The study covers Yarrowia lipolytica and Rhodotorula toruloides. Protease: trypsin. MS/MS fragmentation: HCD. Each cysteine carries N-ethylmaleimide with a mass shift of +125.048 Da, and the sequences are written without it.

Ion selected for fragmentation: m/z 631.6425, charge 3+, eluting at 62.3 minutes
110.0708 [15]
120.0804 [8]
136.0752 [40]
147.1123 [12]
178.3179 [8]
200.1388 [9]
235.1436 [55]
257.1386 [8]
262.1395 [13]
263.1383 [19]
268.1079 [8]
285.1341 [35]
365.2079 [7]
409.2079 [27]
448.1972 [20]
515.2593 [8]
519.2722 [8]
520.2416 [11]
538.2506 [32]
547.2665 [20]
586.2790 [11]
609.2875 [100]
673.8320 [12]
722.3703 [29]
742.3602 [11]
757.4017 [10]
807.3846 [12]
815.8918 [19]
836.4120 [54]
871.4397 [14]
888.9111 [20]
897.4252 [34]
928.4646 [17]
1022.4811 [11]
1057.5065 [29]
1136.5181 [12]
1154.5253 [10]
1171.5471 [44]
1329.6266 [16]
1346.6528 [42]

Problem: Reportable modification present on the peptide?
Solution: No, none.

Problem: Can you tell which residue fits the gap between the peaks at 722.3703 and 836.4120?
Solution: The difference is 114.0417, which corresponds to asparagine (N), residue mass 114.0429.

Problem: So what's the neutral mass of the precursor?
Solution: The expression (m/z − 1.00728) × 3 evaluates to 1891.906 Da.

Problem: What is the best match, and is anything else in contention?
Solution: VYFHPINGENLAEFDK (0.99)

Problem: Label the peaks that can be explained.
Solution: {"H immonium": 110.0708, "F immonium": 120.0804, "Y immonium": 136.0752, "y1": 147.1123, "a2": 235.1436, "internal-FH-28": 257.1386, "y2": 262.1395, "b2": 263.1383, "internal-FH": 285.1341, "y3": 409.2079, "internal-YFH": 448.1972, "a4": 519.2722, "y4-18": 520.2416, "y4": 538.2506, "b4": 547.2665, "b10^2": 586.2790, "y5": 609.2875, "y12^2": 673.8320, "y6": 722.3703, "y13^2": 742.3602, "b6": 757.4017, "b14-18^2": 807.3846, "y14^2": 815.8918, "y7": 836.4120, "b7": 871.4397, "y15-17^2": 888.9111, "y15^2": 897.4252, "b8": 928.4646, "y9": 1022.4811, "b9": 1057.5065, "y10": 1136.5181, "b10-17": 1154.5253, "b10": 1171.5471, "y12-17": 1329.6266, "y12": 1346.6528}

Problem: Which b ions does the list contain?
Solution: b2, b4, b6, b7, b8, b9 and b10.

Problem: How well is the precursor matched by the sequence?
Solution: Theory gives m/z 631.6441; the error is then -2.5 ppm.

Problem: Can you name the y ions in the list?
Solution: y1, y2, y3, y4, y5, y6, y7, y9, y10, y12, y13, y14 and y15.